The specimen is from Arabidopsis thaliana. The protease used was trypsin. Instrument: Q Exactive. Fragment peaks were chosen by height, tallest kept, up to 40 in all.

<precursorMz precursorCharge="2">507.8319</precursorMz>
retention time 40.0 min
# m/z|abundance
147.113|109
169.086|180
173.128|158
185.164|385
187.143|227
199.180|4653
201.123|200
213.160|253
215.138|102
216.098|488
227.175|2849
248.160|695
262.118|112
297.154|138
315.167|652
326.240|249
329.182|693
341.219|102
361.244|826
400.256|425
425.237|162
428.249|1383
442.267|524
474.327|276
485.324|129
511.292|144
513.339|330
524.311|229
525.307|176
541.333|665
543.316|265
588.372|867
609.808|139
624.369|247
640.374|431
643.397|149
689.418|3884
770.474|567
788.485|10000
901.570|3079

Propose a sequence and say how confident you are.
ILVTNLLTK
ID confidence: 0.99
Close rivals: n/a

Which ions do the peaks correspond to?
788.485 y7
199.180 a2
689.418 y6
901.570 y8
227.175 b2
428.249 internal LVTN
588.372 y5
361.244 y3
248.160 y2
329.182 internal TNL
541.333 b5
315.167 internal VTN
770.474 y7-H2O
442.267 internal TNLL
216.098 internal TN
185.164 internal LV-CO
513.339 a5
474.327 y4
213.160 internal LV
326.240 b3
524.311 b5-NH3
187.143 internal LT-CO
201.123 internal VT
173.128 internal VT-CO
297.154 internal VTN-H2O
147.113 y1
341.219 internal NLL
215.138 internal LT